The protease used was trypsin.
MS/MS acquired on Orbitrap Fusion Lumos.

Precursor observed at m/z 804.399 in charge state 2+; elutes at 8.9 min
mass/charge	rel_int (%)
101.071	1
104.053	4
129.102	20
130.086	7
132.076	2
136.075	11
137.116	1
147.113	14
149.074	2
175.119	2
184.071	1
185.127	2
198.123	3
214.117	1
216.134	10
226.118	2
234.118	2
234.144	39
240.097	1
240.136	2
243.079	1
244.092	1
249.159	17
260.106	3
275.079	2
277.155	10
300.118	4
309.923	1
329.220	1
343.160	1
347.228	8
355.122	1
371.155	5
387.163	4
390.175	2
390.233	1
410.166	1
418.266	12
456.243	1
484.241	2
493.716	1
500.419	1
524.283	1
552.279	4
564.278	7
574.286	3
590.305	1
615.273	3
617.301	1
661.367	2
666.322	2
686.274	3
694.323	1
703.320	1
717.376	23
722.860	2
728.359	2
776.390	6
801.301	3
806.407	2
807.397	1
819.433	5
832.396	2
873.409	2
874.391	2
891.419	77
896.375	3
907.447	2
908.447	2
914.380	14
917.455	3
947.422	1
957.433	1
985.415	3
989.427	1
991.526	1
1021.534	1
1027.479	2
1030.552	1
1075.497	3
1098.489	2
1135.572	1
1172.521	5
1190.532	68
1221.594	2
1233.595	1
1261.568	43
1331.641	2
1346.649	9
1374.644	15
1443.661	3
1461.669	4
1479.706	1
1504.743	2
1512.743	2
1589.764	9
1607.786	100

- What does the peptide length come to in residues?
  Residue count: 14.

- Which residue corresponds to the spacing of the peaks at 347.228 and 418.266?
  The interval measures 71.038 and matches alanine (A), residue mass 71.037.

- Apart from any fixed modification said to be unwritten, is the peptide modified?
  No reportable modification.

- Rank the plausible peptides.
  YLLDRDDPSDALSK
Chance of being right: 99%

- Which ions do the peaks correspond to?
  - y1-18, 129.102
- y1-17, 130.086
- immonium Y, 136.075
- y1, 147.113
- int AL, 185.127
- y2-18, 216.134
- y2, 234.144
- a2, 249.159
- b2, 277.155
- int DPS, 300.118
- y3-18, 329.220
- y3, 347.228
- int PSDA, 371.155
- int DRD, 387.163
- b3, 390.233
- y4, 418.266
- int PSDAL, 484.241
- y10^2+, 552.279
- b5, 661.367
- y12^2+, 666.322
- y7, 717.376
- y13^2+, 722.860
- b6, 776.390
- y8, 832.396
- b7-18, 873.409
- b7-17, 874.391
- b7, 891.419
- y9, 947.422
- b9, 1075.497
- b10-18, 1172.521
- b10, 1190.532
- b11, 1261.568
- y12, 1331.641
- a12, 1346.649
- b12, 1374.644
- b13-18, 1443.661
- b13, 1461.669
- precursor, 1607.786

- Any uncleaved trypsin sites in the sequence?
  After R5; 1 in total.